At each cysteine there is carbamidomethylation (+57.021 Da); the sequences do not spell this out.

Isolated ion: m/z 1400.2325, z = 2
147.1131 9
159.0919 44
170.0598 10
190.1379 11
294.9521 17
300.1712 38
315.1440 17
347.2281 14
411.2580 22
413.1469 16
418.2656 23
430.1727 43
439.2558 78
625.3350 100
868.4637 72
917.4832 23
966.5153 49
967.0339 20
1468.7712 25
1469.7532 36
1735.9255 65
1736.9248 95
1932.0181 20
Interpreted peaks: 147.1131 y1, 347.2281 y3, 418.2656 y4, 917.4832 y9, 1468.7712 y14, 1735.9255 y17, 868.4637 y17²⁺, 1932.0181 y19, 966.5153 y19²⁺, 439.2558 b4, 625.3350 b5, 411.2580 a4, 300.1712 internal LW, 315.1440 internal WQ, 430.1727 internal WQD, 159.0919 imm. W, 1469.7532 y14 13C, 1736.9248 y17 13C
Peptide matches:
* (-17.03)-QTLLWQDPVPAVSHDLVGEAEIASLK, probability 0.90
Modified residues: cyclisation to pyroglutamate on the N-terminus
Elemental formula: C127H199N31O40
Calculated monoisotopic mass: 2798.4491 Da
Error: +0.5 ppm
Bond coverage: 9 of 25
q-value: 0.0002
Protein: Catalase-peroxidase (katG, P9WIE5)
Taxon: Mycobacterium tuberculosis

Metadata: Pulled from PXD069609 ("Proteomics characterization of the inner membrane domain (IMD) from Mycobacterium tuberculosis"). The sample was obtained from Mycobacterium tuberculosis TBR27. Recorded for this sample: material: inner membrane domain fraction; medium: Middlebrook 7H9 with OADC. Proteolysis was carried out with trypsin. Mass spectrometer: Q Exactive.